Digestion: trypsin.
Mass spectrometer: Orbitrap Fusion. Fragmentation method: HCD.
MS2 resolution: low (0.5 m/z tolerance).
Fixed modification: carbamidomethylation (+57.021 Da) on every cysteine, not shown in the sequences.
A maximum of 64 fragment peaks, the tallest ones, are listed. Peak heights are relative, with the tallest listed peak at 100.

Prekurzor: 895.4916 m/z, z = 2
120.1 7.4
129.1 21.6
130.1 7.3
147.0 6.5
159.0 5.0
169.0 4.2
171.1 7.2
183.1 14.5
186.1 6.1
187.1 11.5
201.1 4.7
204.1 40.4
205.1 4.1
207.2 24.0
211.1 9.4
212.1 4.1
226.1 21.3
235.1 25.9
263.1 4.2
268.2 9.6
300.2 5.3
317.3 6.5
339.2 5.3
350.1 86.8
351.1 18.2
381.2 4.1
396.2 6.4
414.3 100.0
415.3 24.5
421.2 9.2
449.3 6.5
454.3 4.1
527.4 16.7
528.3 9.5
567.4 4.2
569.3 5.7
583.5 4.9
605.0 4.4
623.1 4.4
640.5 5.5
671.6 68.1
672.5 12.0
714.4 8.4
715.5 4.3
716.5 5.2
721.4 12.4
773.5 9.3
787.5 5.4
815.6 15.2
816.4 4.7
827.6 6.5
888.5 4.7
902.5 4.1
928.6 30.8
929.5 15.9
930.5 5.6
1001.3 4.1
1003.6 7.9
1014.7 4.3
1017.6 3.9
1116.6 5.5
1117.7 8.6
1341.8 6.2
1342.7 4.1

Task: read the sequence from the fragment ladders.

In neutral form, the 2+ precursor at m/z 895.4916 has a mass of 1788.969 Da.

y series, C-terminal end first, starting from the mass of water plus a proton (19.018):
y1 147.0: +128.0 = K/Q
y2 204.1: +57.1 = G
y3 317.3: +113.2 = L/I
y4 414.3: +97.0 = P
y5 527.4: +113.1 = L/I
y7 773.5: +246.1 = a gap, perhaps D + M, or F + V, or M(+15.99) + V
y8 888.5: +115.0 = D
y9 1003.6: +115.1 = D
y10 1116.6: +113.0 = L/I
y12 1341.8: +225.2 = a gap, perhaps K/Q + P
The gap from the last y ion to the whole peptide (MH+) is 448.2, which corresponds to unidentified residues

From a start of one proton (1.007), the b ions read from the N-terminal end:
b2 235.1: +234.1 = a gap, perhaps A + Y, or F + S, or H + P, or M(+15.99) + S
b3 350.1: +115.0 = D
b4 449.3: +99.2 = V
b ion 787.5: +338.2 = unidentified residues
b ion 902.5: +115.0 = D
b ion 1017.6: +115.1 = D

Reading, N- to C-terminus: (234.1 Da)DV(225.2 Da)LDD(246.1 Da)LPLG(K/Q) (unresolved stretches are given as masses). Read L as L or I.

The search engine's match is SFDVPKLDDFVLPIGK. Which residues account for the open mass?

SF weighs 234.100, for the gap of 234.1.
PK weighs 225.148, for the gap of 225.2.
FV weighs 246.137, for the gap of 246.1.
The peptide's calculated mass is 1788.966 Da.

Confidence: 99%
Fragment assignments: 147.0 y1 | 204.1 y2 | 317.3 y3 | 414.3 y4 | 527.4 y5 | 773.5 y7 | 888.5 y8 | 1003.6 y9 | 1116.6 y10 | 1341.8 y12 | 671.6 y12++ | 721.4 y13++ | 235.1 b2 | 350.1 b3 | 449.3 b4 | 787.5 b7 | 902.5 b8 | 1017.6 b9 | 129.1 y1-H2O | 186.1 y2-H2O | 187.1 y2-NH3 | 300.2 y3-NH3 | 207.2 a2 | 421.2 a4 | 120.1 Imm-F | 351.1 b3 isotope | 415.3 y4 isotope | 1342.7 y12 isotope